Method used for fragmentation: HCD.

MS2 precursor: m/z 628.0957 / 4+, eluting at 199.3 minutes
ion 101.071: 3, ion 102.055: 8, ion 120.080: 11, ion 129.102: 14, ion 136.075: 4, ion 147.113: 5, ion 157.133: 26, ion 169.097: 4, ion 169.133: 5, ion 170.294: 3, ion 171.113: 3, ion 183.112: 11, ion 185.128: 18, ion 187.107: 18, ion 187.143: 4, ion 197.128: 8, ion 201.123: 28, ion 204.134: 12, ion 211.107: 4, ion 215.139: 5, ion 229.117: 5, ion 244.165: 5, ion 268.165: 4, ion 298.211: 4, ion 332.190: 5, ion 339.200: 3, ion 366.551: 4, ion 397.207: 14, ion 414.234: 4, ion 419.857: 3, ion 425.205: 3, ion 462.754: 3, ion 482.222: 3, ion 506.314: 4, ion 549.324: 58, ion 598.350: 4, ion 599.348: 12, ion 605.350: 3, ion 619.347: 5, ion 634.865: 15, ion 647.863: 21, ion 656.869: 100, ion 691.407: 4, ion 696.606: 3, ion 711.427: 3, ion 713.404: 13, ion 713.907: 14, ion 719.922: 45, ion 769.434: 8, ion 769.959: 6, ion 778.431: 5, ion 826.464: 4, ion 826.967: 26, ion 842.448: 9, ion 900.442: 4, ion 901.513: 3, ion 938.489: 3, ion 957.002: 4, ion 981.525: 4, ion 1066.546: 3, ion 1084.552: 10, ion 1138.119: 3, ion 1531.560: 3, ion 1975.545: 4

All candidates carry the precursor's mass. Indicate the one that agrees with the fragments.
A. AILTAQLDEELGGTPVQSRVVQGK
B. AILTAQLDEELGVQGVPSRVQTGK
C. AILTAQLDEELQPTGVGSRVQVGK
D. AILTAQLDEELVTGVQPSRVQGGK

Answer: A

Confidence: 0.99
Annotated peaks: 656.869 -> y13++, 549.324 -> y10++, 201.123 -> int(LD-CO), 157.133 -> a2, 647.863 -> y13-H2O++, 185.128 -> b2, 187.107 -> y2-NH3, 713.907 -> y14++ iso1, 129.102 -> y1-H2O, 713.404 -> y14++, 204.134 -> y2, 1084.552 -> b10, 842.448 -> y16++, 769.434 -> y15-NH3++, 102.055 -> Imm-E, 197.128 -> int(PV), 229.117 -> int(LD), 215.139 -> int(LT), 147.113 -> y1, 169.133 -> int(PV-CO), 332.190 -> y3, 619.347 -> y12-H2O++, 298.211 -> b3, 187.143 -> int(LT-CO), 414.234 -> y4-NH3, 598.350 -> b6, 826.464 -> b8, 366.551 -> y10+++, 981.525 -> b19-H2O++, 901.513 -> y8, 1066.546 -> b10-H2O, 938.489 -> b9-NH3, 101.071 -> Imm-Q, 711.427 -> b7, 171.113 -> int(LG)